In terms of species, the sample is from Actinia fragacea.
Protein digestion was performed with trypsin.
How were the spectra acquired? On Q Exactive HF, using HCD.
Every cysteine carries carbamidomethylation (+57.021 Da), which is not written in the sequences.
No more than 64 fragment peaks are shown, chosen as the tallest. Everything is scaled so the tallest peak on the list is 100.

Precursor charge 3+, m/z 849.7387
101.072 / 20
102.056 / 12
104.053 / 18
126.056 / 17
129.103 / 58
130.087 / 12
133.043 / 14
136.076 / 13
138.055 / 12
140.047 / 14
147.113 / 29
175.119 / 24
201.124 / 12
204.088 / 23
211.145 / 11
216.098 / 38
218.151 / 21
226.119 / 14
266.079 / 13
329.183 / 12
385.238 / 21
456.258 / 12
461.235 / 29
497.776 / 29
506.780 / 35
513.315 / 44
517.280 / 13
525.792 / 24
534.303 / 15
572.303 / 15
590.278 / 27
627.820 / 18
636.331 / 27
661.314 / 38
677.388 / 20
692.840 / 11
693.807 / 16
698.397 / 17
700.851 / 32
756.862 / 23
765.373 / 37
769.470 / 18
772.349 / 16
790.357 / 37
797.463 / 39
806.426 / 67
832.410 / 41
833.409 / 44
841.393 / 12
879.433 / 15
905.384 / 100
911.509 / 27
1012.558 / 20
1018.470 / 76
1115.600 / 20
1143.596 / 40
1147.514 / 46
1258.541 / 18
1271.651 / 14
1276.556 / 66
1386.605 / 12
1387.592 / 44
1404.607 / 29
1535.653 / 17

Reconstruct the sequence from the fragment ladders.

The precursor's neutral mass is 2546.194 Da, given m/z 849.7387 and charge 3+.

Start at 19.018 (water plus a proton) and follow the y series from the C-terminus:
y1 147.113: +128.095 = K
y2 218.151: +71.038 = A
y4 461.235: +243.084 = a gap (could be D + Q, or E + N, or G + W, in either order)
y5 590.278: +129.043 = E
y6 661.314: +71.036 = A
y7 790.357: +129.043 = E
y8 905.384: +115.027 = D
y9 1018.470: +113.086 = L/I
y10 1147.514: +129.044 = E
y11 1276.556: +129.042 = E
y12 1404.607: +128.051 = Q
y13 1535.653: +131.046 = M
The gap from the last y ion to the whole peptide (MH+) is 1011.55, which corresponds to an unassigned stretch

Start at 1.007 (a proton) and follow the b series from the N-terminus:
b? 513.315: +512.308 = an unassigned stretch
b? 698.397: +185.082 = a gap (could be A + N, or G + Q, in either order)
b? 797.463: +99.066 = V
b? 911.509: +114.046 = N
b? 1012.558: +101.049 = T
b? 1143.596: +131.038 = M
b? 1271.651: +128.055 = Q

Reading, N- to C-terminus: <gap 512.308><gap 185.082>VNTMQEELDEAE<gap 243.084>AK (unresolved stretches are given as masses). Mass does not tell L from I, so L stands for either.

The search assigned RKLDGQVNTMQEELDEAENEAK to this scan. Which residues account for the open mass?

RKLD weighs 512.307, for the gap of 512.308.
GQ weighs 185.080, for the gap of 185.082.
NE weighs 243.086, for the gap of 243.084.
Calculated mass 2546.192 Da; observed 2546.194 Da.

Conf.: 99%
Peaks accounted for: y(8) = 905.384, y(9) = 1018.470, y(11) = 1276.556, y(1)-H2O = 129.103, y(10) = 1147.514, b(4) = 513.315, y(12)-NH3 = 1387.592, b(10) = 1143.596, b(7) = 797.463, internal NT = 216.098, y(6) = 661.314, y(7) = 790.357, b(13)++ = 765.373, b(9)++ = 506.780, b(12)++ = 700.851, y(12) = 1404.607, y(4) = 461.235, y(1) = 147.113, b(9)-H2O++ = 497.776, b(8) = 911.509, b(11)++ = 636.331, y(5) = 590.278, b(13)-NH3++ = 756.862, y(2) = 218.151, b(9) = 1012.558, imm(Q) = 101.072, a(10) = 1115.600, b(11)-NH3++ = 627.820, y(11)-H2O = 1258.541, imm(M) = 104.053, a(7) = 769.470, y(13) = 1535.653, b(6) = 698.397, y(12)-H2O++ = 693.807, y(7)-H2O = 772.349, b(10)++ = 572.303, b(15)++ = 879.433, b(11) = 1271.651, y(1)-NH3 = 130.087, imm(E) = 102.056, y(2)-NH3 = 201.124, y(3)-H2O = 329.183, b(8)++ = 456.258, y(12)-H2O = 1386.605